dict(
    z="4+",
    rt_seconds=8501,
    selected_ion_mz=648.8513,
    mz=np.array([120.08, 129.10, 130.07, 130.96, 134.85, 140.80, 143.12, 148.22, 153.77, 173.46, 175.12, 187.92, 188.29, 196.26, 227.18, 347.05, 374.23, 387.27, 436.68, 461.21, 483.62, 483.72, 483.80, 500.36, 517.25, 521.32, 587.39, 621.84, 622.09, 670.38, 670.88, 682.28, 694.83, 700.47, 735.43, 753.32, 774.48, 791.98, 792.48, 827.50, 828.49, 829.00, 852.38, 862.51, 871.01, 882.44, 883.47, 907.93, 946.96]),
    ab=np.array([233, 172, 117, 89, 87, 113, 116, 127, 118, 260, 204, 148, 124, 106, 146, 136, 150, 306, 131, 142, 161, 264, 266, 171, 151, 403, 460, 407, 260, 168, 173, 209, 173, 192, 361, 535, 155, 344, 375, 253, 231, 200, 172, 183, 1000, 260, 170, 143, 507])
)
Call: DATHQEAVSALLRPC(+58.01)LELSLLVR, confident
Modified residues: carboxymethylation on C15
Elemental formula: C112H190N32O36S
Precursor error: +0.8 ppm
Bond coverage: 12 of 22
Taxon: Homo sapiens
Precursor neutral mass: 2591.376 Da
Matched peaks: y1 (175.12) | y3 (387.27) | y4 (500.36) | y5 (587.39) | y6 (700.47) | y12^2 (735.43) | y13^2 (791.98) | y14^2 (827.50) | y15^2 (871.01) | b6 (682.28) | b7 (753.32) | b8 (852.38) | b16^2 (882.44) | b17^2 (946.96) | y11-17^2 (670.38) | b9-18^2 (461.21) | internal-LL (227.18) | y11-17^2 iso1 (670.88) | y13^2 iso1 (792.48)

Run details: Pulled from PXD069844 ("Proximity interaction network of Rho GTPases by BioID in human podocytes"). The sample was prepared from Homo sapiens. Cleaved with trypsin. Instrument = Orbitrap Fusion.